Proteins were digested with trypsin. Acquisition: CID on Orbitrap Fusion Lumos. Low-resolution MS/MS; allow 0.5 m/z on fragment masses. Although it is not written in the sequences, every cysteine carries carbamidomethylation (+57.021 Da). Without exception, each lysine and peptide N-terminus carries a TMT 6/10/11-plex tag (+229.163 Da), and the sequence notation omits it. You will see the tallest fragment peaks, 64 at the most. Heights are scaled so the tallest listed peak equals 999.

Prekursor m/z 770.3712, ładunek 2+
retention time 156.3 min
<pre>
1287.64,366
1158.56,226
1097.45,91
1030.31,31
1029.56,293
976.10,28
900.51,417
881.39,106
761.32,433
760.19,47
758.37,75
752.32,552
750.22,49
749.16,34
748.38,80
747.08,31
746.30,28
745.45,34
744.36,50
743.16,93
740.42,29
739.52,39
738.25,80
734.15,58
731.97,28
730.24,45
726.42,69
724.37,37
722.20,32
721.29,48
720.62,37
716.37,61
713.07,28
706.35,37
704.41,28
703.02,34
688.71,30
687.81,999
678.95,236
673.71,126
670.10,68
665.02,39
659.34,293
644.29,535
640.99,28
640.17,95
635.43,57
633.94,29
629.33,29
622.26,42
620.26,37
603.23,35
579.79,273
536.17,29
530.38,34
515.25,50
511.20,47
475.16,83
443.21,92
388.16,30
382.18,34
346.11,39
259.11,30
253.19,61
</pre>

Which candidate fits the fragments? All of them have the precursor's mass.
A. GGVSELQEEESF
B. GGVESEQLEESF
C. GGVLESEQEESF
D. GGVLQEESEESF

The answer is GGVSELQEEESF, option A. Counting the matched b and y ions gives 13 for A, 11 for B, 8 for C and 8 for D.

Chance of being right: 99%
Fragment annotation: {"253.19": "y2", "259.11": "a1", "382.18": "y3", "443.21": "b3", "511.20": "y4", "530.38": "b4", "622.26": "y5-H2O", "640.17": "y5", "640.99": "y5 isotope", "659.34": "b5", "750.22": "y6-H2O", "761.32": "p-H2O++", "881.39": "y7", "900.51": "b7", "1029.56": "b8", "1097.45": "y9", "1158.56": "b9", "1287.64": "b10"}